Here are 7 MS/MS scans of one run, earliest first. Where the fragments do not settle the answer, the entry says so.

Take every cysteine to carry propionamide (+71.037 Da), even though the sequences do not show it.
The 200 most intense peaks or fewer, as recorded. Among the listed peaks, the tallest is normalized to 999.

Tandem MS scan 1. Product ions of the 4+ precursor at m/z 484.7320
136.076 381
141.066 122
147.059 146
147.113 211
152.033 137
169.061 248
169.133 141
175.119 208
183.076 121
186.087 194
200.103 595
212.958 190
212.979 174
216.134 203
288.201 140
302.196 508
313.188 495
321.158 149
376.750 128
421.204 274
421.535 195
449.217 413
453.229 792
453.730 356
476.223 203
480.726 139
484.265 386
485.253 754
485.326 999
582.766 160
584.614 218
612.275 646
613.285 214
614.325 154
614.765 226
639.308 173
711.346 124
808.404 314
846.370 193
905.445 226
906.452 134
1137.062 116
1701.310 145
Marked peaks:
- 136.076: immonium Y
- 147.113: y1
- 169.061: b2-17
- 186.087: b2
- 216.134: int SK
- 313.188: int SKP
- 321.158: y2
- 449.217: y4
- 453.229: y8(2+)
- 453.730: y8(2+) isotope
- 612.275: y5
- 711.346: y6
- 808.404: y7
- 905.445: y8
- 906.452: y8 isotope
ID: GQM[+15.9949]RPDDSKPPVYGACK (prob. 95%); else GQMRP[+15.9949]DDSKPPVYGACK (prob. 5%)
Localization is not certain.
PTMs: oxidation on M3
Precursor mass error: +0.5 ppm
Share of listed intensity explained: 41%
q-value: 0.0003

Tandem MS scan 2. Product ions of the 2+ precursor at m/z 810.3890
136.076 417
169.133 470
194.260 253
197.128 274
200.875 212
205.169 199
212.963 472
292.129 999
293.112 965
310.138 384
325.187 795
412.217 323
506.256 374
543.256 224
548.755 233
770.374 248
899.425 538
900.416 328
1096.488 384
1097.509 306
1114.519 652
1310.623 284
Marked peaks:
- 136.076: immonium Y
- 169.133: int PV-28
- 197.128: int PV
- 292.129: y2-18
- 293.112: y2-17
- 310.138: y2
- 325.187: int PVQ
- 412.217: int QSPV
- 506.256: y4
- 543.256: b4
- 548.755: b9-18(2+)
- 770.374: b6
- 899.425: b7
- 1096.488: b9-18
- 1097.509: b9-17
- 1114.519: b9
- 1310.623: b11
ID: YLHENLEQSPVQY (prob. 90%)
PTMs: none
Precursor mass error: +0.4 ppm
Share of listed intensity explained: 84%
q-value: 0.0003

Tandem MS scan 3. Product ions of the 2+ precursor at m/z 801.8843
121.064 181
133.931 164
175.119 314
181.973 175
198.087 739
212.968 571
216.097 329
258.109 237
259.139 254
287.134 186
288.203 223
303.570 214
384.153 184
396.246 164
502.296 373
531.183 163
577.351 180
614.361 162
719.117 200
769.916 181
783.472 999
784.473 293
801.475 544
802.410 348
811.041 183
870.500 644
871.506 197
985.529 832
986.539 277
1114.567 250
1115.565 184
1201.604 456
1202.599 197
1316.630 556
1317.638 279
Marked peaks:
- 175.119: y1
- 198.087: b3-18
- 216.097: b3
- 258.109: int AAD
- 259.139: a4
- 287.134: b4
- 288.203: y2
- 384.153: b5-18
- 502.296: y4
- 783.472: y7
- 784.473: y7 isotope
- 870.500: y8
- 871.506: y8 isotope
- 985.529: y9
- 986.539: y9 isotope
- 1114.567: y10
- 1115.565: y10 isotope
- 1201.604: y11
- 1202.599: y11 isotope
- 1316.630: y12
- 1317.638: y12 isotope
ID: GSAADSEDSPAIE[+14.0157]AIR (prob. 85%)
PTMs: methylation on E13
Precursor mass error: +0.5 ppm
Share of listed intensity explained: 70%
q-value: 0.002

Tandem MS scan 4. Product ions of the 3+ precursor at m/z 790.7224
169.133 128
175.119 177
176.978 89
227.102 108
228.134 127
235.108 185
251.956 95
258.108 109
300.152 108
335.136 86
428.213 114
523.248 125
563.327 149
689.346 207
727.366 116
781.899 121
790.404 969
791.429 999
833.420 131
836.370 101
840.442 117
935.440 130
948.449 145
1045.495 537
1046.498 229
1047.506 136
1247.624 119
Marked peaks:
- 228.134: b2
- 258.108: int QE
- 300.152: int AEV
- 428.213: b4
- 523.248: y10(2+)
- 689.346: y6
- 833.420: y8
- 840.442: b8
- 948.449: y9
- 1045.495: y10
- 1046.498: y10 isotope
- 1047.506: y10 2nd isotope
ID: VQEAIAEVAGELNPDGSAQQQSK selected as M+1 (prob. 75%); else VQEAIAEVAGELN[+0.9840]PDGSAQQQSK (prob. 15%)
Deamidation and a 13C precursor both add about 1 Da.

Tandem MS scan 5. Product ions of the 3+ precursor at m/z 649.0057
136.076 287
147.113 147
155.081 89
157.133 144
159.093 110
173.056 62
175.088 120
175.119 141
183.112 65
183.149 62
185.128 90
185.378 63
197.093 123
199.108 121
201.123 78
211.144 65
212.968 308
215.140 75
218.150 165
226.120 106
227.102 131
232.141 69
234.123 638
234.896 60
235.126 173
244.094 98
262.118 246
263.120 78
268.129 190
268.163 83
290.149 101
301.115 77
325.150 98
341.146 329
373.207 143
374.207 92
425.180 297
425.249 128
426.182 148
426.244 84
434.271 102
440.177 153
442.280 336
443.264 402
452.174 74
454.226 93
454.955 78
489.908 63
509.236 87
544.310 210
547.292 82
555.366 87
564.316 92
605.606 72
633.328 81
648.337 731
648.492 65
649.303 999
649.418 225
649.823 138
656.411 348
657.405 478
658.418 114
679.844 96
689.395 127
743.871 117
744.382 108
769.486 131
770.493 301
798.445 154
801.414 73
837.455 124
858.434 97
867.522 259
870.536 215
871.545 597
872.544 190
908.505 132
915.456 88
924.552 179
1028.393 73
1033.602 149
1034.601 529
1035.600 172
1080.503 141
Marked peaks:
- 147.113: y1
- 197.093: b2
- 201.123: y2-17
- 218.150: y2
- 226.120: int PGA
- 244.094: int AGD
- 268.129: b3
- 268.163: int LGP
- 301.115: int GDQ
- 325.150: b4
- 341.146: int DQP
- 425.249: y4-18
- 434.271: y8(2+)
- 440.177: b5
- 443.264: y4
- 544.310: y5
- 689.395: y14(2+)
- 867.522: y8
- 924.552: y9
ID: VN[-17.0265]AGDQPGADLGPLITPQAK (prob. 70%)

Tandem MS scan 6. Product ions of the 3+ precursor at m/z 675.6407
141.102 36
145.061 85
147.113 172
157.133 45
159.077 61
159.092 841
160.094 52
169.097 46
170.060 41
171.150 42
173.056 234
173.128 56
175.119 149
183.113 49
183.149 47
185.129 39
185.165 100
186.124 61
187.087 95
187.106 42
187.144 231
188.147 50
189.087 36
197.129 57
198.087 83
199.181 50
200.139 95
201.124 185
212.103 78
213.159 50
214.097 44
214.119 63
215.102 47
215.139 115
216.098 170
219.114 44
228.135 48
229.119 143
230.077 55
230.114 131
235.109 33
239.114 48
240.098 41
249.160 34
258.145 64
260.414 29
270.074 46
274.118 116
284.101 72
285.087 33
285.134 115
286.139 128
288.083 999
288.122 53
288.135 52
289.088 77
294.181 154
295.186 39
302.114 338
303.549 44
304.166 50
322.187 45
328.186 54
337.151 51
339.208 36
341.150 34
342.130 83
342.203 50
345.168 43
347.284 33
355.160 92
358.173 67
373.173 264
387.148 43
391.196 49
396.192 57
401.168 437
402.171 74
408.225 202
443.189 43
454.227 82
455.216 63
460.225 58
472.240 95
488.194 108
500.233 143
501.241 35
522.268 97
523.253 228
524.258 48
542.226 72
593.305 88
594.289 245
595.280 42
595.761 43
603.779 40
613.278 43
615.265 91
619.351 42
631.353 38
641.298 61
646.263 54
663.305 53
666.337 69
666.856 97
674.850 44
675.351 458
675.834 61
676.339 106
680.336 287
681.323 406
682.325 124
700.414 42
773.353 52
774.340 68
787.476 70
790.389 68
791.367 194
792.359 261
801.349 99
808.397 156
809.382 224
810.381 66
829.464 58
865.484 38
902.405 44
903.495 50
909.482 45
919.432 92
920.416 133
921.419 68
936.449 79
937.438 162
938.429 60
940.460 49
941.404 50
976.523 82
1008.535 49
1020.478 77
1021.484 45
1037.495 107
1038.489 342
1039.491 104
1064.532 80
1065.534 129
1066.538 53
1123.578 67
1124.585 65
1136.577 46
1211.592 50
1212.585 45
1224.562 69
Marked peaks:
- 145.061: a2
- 147.113: y1
- 159.077: int SA
- 159.092: immonium W
- 160.094: immonium W isotope
- 173.056: b2
- 185.165: int LV-28
- 187.106: int VD-28
- 198.087: int QS-18
- 201.124: int DL-28
- 212.103: int TQ-18
- 213.159: int LV
- 215.102: int VD
- 216.098: int QS
- 229.119: int DL
- 230.077: int N[+0.9840]N
- 230.114: int TQ
- 270.074: b3-18
- 274.118: int DW-28
- 286.139: int GDL
- 288.083: b3
- 288.135: int WT
- 289.088: b3 isotope
- 294.181: y2
- 295.186: y2 isotope
- 302.114: int DW
- 328.186: int DLV
- 358.173: int TQQ
- 373.173: a4
- 391.196: y3-17
- 396.192: y7-18(2+)
- 401.168: b4
- 402.171: b4 isotope
- 408.225: y3
- 472.240: a5
- 488.194: int DWW
- 500.233: b5
- 501.241: b5 isotope
- 523.253: y4
- 524.258: y4 isotope
- 594.289: y5
- 603.779: y10-18(2+)
- 615.265: b6
- 663.305: y6-18
- 681.323: y6
- 682.325: y6 isotope
- 773.353: a7
- 791.367: y7-18
- 792.359: y7-17
- 801.349: b7
- 809.382: y7
- 810.381: y7 isotope
- 919.432: y8-18
- 920.416: y8-17
- 921.419: y8-17 isotope
- 937.438: y8
- 1020.478: y9-18
- 1021.484: y9-18 isotope
- 1038.489: y9
- 1039.491: y9 isotope
- 1224.562: y10
ID: DGDLVDWWTQQSAN[+0.9840]NFK (prob. 95%)
PTMs: deamidation on N14
Precursor mass error: +4.5 ppm
Share of listed intensity explained: 60%
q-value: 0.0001

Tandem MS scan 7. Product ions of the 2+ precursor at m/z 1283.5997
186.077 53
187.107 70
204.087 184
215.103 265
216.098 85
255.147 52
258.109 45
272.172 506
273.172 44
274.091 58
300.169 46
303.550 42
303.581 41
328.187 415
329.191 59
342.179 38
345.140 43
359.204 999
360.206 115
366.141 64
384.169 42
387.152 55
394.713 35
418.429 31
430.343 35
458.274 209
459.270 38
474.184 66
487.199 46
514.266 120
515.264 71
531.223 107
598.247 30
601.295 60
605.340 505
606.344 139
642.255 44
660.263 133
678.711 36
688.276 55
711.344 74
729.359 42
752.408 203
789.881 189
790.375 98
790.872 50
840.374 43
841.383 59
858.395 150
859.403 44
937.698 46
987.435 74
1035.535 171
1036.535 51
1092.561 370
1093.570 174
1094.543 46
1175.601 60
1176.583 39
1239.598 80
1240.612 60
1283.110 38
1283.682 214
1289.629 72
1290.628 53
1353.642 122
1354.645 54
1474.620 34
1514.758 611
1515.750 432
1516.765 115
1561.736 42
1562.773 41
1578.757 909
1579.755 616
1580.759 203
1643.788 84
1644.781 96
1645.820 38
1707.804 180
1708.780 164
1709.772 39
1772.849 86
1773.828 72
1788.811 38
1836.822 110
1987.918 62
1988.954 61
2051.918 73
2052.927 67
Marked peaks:
- 187.107: a2
- 215.103: b2
- 216.098: int SQ
- 255.147: y2-17
- 258.109: int QE
- 272.172: y2
- 300.169: int IW
- 328.187: b3
- 329.191: b3 isotope
- 342.179: y3-17
- 345.140: int SQE
- 359.204: y3
- 360.206: y3 isotope
- 387.152: int QEE
- 458.274: y4
- 474.184: int SQEE
- 487.199: int PQNM[+15.9949]
- 514.266: b4
- 515.264: int IWSQ
- 531.223: int WSQE
- 601.295: b5
- 605.340: y5
- 606.344: y5 isotope
- 711.344: b6-18
- 729.359: b6
- 752.408: y6
- 789.881: y13(2+)
- 841.383: b7-17
- 858.395: b7
- 859.403: b7 isotope
- 987.435: b8
- 1035.535: y8
- 1036.535: y8 isotope
- 1092.561: y9
- 1093.570: y9 isotope
- 1175.601: y10-64
- 1239.598: y10
- 1240.612: y10 isotope
- 1353.642: y11
- 1354.645: y11 isotope
- 1514.758: y13-64
- 1515.750: y13-64 isotope
- 1516.765: y13-64 2nd isotope
- 1561.736: y13-17
- 1578.757: y13
- 1579.755: y13 isotope
- 1580.759: y13 2nd isotope
- 1643.788: y14-64
- 1644.781: y14-64 isotope
- 1707.804: y14
- 1772.849: y15-64
- 1836.822: y15
- 1987.918: y17-64
- 2051.918: y17
- 2052.927: y17 isotope
ID: DVIWSQEEPQNM[+15.9949]GPWFFVSPR selected as M+1 (prob. 99%)
PTMs: oxidation on M12
Share of listed intensity explained: 82%
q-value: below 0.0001

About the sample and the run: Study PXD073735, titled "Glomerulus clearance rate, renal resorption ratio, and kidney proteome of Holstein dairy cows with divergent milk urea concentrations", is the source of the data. The analysed material came from Bos taurus. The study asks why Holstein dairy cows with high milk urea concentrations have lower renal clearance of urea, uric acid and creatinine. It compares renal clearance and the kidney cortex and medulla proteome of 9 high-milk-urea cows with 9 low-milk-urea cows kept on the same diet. Recorded for this sample: strain: German Holstein; material: kidney cortex and medulla; medium: total mixed ration, 15% crude protein. Digestion: trypsin. Instrument: Q Exactive HF.